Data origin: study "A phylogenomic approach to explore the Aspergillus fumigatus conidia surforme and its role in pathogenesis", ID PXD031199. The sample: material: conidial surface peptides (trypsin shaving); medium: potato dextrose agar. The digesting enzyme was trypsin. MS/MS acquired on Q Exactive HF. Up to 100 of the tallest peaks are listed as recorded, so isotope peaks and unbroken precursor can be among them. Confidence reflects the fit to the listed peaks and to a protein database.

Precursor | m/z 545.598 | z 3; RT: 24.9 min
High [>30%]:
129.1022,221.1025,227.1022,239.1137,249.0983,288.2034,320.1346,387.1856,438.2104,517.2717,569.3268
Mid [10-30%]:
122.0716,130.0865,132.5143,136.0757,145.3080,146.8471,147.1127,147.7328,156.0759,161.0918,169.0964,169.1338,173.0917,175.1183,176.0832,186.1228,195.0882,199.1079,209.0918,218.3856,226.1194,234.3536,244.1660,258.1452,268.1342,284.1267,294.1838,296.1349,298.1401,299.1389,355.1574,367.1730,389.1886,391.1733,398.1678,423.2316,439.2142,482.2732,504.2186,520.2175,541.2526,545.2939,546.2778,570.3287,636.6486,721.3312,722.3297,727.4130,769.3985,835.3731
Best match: THGAAPADNVGKEPEAA
ID confidence: 0.99
Mods: none
Elemental formula: C68H107N21O26
Bond coverage: 9 of 16
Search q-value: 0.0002
Observed mass: 1633.772 Da
Peptide ends: one end was not made by the enzyme
Residues whose order the peaks leave open: T1-H2, A7-D8, V10-E13, P14-E15
Fragment ions: b5 438.2104, b2 239.1137, b2-H2O 221.1025, y4 387.1856, b4 367.1730, internal PEA 298.1401, b3 296.1349, b9 835.3731, b8 721.3312, internal PADN 398.1678, b5 isotope 439.2142, b8 isotope 722.3297, y2 161.0918, b6++ 268.1342